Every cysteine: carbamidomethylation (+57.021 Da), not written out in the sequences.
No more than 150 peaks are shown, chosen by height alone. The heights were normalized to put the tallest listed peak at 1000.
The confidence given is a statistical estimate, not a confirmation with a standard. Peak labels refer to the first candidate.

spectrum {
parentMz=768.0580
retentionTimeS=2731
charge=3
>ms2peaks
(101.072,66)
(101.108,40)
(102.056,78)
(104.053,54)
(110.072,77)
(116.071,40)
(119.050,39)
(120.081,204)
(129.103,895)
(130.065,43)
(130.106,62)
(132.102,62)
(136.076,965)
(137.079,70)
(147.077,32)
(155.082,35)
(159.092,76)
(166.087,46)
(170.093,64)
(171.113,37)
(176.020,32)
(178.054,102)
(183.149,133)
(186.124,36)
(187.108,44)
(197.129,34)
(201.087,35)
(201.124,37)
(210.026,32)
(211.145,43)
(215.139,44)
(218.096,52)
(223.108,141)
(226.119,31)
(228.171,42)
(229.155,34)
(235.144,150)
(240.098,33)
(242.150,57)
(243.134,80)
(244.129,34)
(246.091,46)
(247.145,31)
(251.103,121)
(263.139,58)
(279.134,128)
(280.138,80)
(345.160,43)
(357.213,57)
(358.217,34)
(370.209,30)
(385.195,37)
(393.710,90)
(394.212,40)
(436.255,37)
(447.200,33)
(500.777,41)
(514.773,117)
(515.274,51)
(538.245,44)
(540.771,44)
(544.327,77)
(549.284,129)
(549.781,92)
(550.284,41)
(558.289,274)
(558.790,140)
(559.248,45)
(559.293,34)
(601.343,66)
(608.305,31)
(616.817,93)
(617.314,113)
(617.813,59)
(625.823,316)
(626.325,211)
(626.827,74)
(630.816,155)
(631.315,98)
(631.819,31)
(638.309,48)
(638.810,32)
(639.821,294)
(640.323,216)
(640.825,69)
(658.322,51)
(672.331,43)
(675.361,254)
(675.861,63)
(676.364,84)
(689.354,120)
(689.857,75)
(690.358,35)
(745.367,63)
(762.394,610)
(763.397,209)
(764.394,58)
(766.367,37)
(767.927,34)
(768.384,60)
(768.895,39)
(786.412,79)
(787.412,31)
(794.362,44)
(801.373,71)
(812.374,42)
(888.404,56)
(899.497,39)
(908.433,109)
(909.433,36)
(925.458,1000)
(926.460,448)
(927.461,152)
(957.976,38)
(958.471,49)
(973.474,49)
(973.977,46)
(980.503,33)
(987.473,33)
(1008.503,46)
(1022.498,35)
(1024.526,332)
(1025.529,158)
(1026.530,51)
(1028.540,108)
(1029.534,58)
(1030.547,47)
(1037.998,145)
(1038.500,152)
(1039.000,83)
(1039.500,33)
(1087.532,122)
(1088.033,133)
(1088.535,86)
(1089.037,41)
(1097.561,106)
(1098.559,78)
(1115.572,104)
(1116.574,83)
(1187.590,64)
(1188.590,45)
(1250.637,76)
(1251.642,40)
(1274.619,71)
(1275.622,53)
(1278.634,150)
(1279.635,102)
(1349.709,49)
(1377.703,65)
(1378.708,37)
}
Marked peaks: y(1) = 132.102, y(4) = 544.327, y(5) = 675.361, y(6) = 762.394, y(7) = 925.458, y(8) = 1024.526, y(9) = 1187.590, y(10) = 1274.619, y(16)(2+) = 973.474, y(17)(2+) = 1037.998, y(18)(2+) = 1087.532, b(2) = 228.171, b(3) = 357.213, b(7) = 786.412, b(7)(2+) = 393.710, b(8) = 899.497, b(9) = 1028.540, b(9)(2+) = 514.773, b(10) = 1115.572, b(10)(2+) = 558.289, b(11) = 1278.634, b(11)(2+) = 639.821, b(12) = 1377.703, b(12)(2+) = 689.354, b(16)(2+) = 957.976, y(2)-H2O = 242.150, y(2)-NH3 = 243.134, y(3)-H2O = 370.209, y(6)-NH3 = 745.367, y(7)-NH3 = 908.433, b(2)-NH3 = 211.145, b(7)-NH3(2+) = 385.195, b(10)-H2O = 1097.561, b(10)-H2O(2+) = 549.284, b(11)-H2O(2+) = 630.816, a(1) = 101.108, a(11) = 1250.637, a(12) = 1349.709, internal-EA = 201.087, internal-SY-CO = 223.108, internal-YV-CO = 235.144, internal-SY = 251.103, internal-YV = 263.139, internal-YSMR = 538.245, imm(Q) = 101.072, imm(E) = 102.056, imm(M) = 104.053, imm(Y) = 136.076, imm(Y) iso1 = 137.079, b(7)(2+) iso1 = 394.212, b(9)(2+) iso1 = 515.274, b(10)-H2O(2+) iso1 = 549.781, b(10)-H2O(2+) iso2 = 550.284, b(10)(2+) iso1 = 558.790, b(10)(2+) iso2 = 559.293, b(11)-H2O(2+) iso1 = 631.315, b(11)-H2O(2+) iso2 = 631.819, b(11)(2+) iso1 = 640.323, b(11)(2+) iso2 = 640.825, y(5) iso1 = 676.364, b(12)(2+) iso1 = 689.857, b(12)(2+) iso2 = 690.358, y(6) iso1 = 763.397, y(6) iso2 = 764.394, b(7) iso1 = 787.412, y(7)-NH3 iso1 = 909.433, y(7) iso1 = 926.460, y(7) iso2 = 927.461, b(16)(2+) iso1 = 958.471, y(16)(2+) iso1 = 973.977, y(8) iso1 = 1025.529, y(8) iso2 = 1026.530, b(9) iso1 = 1029.534, b(9) iso2 = 1030.547, y(17)(2+) iso1 = 1038.500, y(17)(2+) iso2 = 1039.000, y(17)(2+) iso3 = 1039.500, y(18)(2+) iso1 = 1088.033, y(18)(2+) iso2 = 1088.535, y(18)(2+) iso3 = 1089.037, b(10)-H2O iso1 = 1098.559, b(10) iso1 = 1116.574, y(9) iso1 = 1188.590, a(11) iso1 = 1251.642, y(10) iso1 = 1275.622, b(11) iso1 = 1279.635, b(12) iso1 = 1378.708
Assignment: KVEARSDLESYVYSMRQQL (99%)
Matched intensity: 69%
Neutral mass: 2301.152 Da
Order not shown by the fragments: A4-D7

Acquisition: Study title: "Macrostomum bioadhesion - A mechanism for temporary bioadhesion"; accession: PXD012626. The sample was obtained from Macrostomum lignano. The sample: strain: DV1; material: tail tissue; extract: deglycosylated. The protease used was Lys-N. Data were collected with HCD fragmentation on Q Exactive.